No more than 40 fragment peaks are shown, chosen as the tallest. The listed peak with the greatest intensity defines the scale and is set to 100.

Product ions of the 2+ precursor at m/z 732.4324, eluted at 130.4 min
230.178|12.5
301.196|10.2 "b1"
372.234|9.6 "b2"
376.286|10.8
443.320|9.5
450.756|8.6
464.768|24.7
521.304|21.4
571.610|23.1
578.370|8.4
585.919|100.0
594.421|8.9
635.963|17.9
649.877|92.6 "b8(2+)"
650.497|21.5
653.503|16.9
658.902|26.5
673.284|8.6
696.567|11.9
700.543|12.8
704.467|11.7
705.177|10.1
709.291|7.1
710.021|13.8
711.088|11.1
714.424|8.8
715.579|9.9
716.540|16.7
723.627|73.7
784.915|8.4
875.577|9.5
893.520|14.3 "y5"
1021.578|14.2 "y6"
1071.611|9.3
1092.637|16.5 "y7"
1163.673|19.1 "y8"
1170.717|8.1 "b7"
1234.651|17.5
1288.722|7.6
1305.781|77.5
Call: (+229.16)-AAAQK(+229.16)LEQF
Confidence in the match: firm, 99%
Chemical formula: C61[13C]8H112N14[15N]2O18
Calculated mass: 1462.8550 Da
Mass error: -3.2 ppm
Share of listed intensity explained: 22%
Cleavages seen: 6 of 8
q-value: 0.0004
From protein: Purine nucleoside phosphorylase (Pnp, P85973)
Residues: 266-274
Organism: Rattus norvegicus
Observed mass: 1462.850 Da
Residues whose order the peaks leave open: K5-E7

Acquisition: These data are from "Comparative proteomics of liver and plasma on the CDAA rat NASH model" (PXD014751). Source organism: Rattus norvegicus. Recorded for this sample: strain: Han Wistar (RjHan:WI); time: 12 weeks on diet; diet: CDAA and CSAA animals mixed in one TMT plex. Enzyme: trypsin. Measured on Orbitrap Fusion Lumos (CID).